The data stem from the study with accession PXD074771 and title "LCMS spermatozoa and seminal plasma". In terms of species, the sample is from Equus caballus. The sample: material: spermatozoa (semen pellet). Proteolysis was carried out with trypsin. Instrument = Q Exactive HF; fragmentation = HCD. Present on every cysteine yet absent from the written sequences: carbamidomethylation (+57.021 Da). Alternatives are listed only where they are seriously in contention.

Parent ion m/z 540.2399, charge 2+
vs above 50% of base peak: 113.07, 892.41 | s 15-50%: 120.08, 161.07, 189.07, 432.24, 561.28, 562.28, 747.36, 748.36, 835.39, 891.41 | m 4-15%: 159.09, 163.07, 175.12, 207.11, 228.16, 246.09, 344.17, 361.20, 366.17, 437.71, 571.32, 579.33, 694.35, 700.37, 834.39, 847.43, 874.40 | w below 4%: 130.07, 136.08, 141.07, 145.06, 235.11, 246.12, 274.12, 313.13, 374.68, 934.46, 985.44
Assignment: GMGSWEAWR, very strong, 99%
Formula: C48H66N14O13S
Precursor error: -0.2 ppm
Share of listed intensity explained: 36%
Cleavages seen: 7 of 8
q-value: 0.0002
Protein match: Sperm acrosome membrane-associated protein 3 (SPACA3, F7AAD0)
Order not shown by the fragments: G1-M2
Assignments:
  175.12 y1
  361.20 y2
  432.24 y3
  561.28 y4
  747.36 y5
  834.39 y6
  891.41 y7
  189.07 b2
  246.09 b3
  344.17 y2-NH3
  161.07 a2
  159.09 imm W